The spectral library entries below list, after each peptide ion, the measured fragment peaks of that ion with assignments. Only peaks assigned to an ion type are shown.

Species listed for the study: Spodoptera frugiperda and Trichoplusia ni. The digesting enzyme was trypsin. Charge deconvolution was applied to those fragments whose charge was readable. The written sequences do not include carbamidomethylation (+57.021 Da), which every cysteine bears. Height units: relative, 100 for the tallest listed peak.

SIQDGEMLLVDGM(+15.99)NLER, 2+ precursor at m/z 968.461
[173.129,97] "a2",[175.119,65] "y1",[201.123,30] "b2",[284.088,9] "internal DGE-H2O",[301.115,10] "internal QDG",[302.099,18] "internal DGE",
[304.161,22] "y2",[311.172,9] "b3-H2O",[318.112,11] "internal GEM",[329.182,13] "b3",[430.156,20] "internal QDGE",[433.140,14] "internal DGEM",
[483.220,8] "b5-H2O",[484.207,11] "b5-NH3",[531.288,12] "y4",[612.265,21] "b6-H2O",[630.271,10] "b6",[671.347,94] "y6-CH4SO",
[735.345,75] "y6",[786.375,73] "y7-CH4SO",[850.371,73] "y7",[885.443,80] "y8-CH4SO",[949.438,64] "y8",[998.529,100] "y9-CH4SO",
[1062.524,75] "y9",[1111.610,61] "y10-CH4SO",[1175.608,38] "y10",[1242.655,56] "y11-CH4SO",[1306.650,33] "y11",[1428.723,14] "y13-CH4SO",
[1492.711,9] "y13",[1543.747,15] "y14-CH4SO"
Confidence: very strong

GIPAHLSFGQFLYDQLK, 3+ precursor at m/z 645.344
[110.072,41] "H immonium",[120.081,82] "F immonium",[129.103,13] "y1-H2O",[130.086,9] "y1-NH3",[136.076,42] "Y immonium",[143.118,100] "a2",
[147.113,18] "y1",[171.113,13] "b2",[207.113,20] "internal SF-CO",[223.156,7] "internal HL-CO",[235.107,8] "internal SF",[242.150,11] "internal QL",
[244.093,15] "internal DQ",[251.150,13] "internal HL",[260.197,11] "y2",[306.156,26] "internal PAH",[357.178,6] "internal DQL",[371.229,14] "y3-NH3",
[388.256,7] "y3",[407.156,19] "internal YDQ",[419.242,13] "internal IPAH",[503.284,22] "y4",[506.272,10] "internal PAHLS",[520.240,10] "internal LYDQ",
[666.348,53] "y5",[779.428,28] "y6",[926.500,14] "y7",[1008.530,9] "b10",[1345.684,9] "y11"
Confidence: very strong

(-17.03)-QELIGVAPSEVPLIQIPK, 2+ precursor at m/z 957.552
[129.102,12] "y1-H2O",[147.113,8] "y1",[157.097,4] "internal GV",[169.097,4] "internal AP",[171.112,5] "internal IG",[183.149,5] "internal PL-CO",
[185.092,6] "internal PS",[197.129,6] "internal VP",[211.144,12] "internal PL",[228.135,4] "internal GVA",[229.118,4] "internal EV",[242.149,5] "internal IQ",
[244.165,27] "y2",[270.181,6] "internal IGV",[296.123,6] "internal PSE-H2O",[314.135,13] "internal PSE",[324.227,9] "internal PLI",[326.172,10] "a3",
[354.166,41] "b3",[357.250,4] "y3",[413.204,22] "internal PSEV",[439.256,48] "a4",[449.240,5] "b4-H2O",[452.287,34] "internal PLIQ",
[467.250,68] "b4",[485.310,7] "y4",[496.278,6] "a5",[524.272,100] "b5",[565.370,33] "internal PLIQI",[595.349,10] "a6",
[598.389,5] "y5",[623.338,19] "b6",[694.375,3] "b7",[808.531,40] "y7",[907.594,4] "y8",[1123.669,7] "y10",
[1220.723,43] "y11",[1291.760,14] "y12"
Confidence: very strong